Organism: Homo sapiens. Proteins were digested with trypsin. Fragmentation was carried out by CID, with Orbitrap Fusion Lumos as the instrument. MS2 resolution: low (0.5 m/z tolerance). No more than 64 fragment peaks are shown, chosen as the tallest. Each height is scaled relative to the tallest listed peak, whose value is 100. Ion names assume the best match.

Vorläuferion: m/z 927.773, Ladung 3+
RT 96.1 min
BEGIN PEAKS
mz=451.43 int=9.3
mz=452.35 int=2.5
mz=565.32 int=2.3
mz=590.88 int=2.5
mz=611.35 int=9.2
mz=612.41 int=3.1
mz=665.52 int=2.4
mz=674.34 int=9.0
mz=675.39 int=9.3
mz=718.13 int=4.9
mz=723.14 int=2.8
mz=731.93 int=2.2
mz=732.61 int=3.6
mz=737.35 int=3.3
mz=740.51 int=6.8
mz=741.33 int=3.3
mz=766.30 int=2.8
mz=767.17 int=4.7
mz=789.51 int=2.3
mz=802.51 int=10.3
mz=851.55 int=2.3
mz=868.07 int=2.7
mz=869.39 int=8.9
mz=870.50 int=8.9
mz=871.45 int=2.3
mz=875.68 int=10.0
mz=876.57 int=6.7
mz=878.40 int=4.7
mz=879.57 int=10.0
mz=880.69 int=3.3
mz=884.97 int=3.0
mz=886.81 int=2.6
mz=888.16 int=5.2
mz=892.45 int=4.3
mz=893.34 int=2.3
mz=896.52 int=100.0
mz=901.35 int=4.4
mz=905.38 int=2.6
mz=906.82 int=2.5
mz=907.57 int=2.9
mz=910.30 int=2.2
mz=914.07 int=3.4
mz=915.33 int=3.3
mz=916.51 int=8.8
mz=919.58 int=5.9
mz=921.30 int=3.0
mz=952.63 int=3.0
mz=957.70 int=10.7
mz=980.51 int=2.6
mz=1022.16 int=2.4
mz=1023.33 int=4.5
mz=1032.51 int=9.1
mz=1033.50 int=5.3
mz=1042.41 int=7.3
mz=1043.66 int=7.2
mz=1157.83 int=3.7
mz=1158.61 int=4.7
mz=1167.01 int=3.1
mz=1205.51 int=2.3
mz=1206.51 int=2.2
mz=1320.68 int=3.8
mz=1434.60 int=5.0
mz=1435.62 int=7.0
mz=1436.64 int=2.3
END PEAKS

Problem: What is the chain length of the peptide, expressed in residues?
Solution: 17 residues.

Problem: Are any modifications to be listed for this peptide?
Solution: Yes, as follows: a TMTpro tag on the N-terminus, carbamidomethylation on C2, carbamidomethylation on C16 and a TMTpro tag on K17.

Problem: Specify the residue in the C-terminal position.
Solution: The residue is lysine (K).

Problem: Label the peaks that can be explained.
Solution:
875.68 b12²⁺
879.57 b5
451.43 y1
611.35 y2
1032.51 y5
674.34 y8²⁺
870.50 y11²⁺
869.39 y4
1042.41 b6
740.51 y3
1033.50 y5 iso1
1434.60 b9
741.33 y3 iso1
880.69 b5 iso1
612.41 y2 iso1
452.35 y1 iso1
1205.51 b7
731.93 y9²⁺

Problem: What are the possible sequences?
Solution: [TMTpro]-EC[Carbamidomethyl]LTAYYNDPAFYEEC[Carbamidomethyl]K[TMTpro]
Certainty: 99%
Not ruled out: none

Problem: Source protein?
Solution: COX assembly mitochondrial protein homolog (CMC1, Q7Z7K0), residues 62 to 78.

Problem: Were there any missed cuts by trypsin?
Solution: The peptide contains none.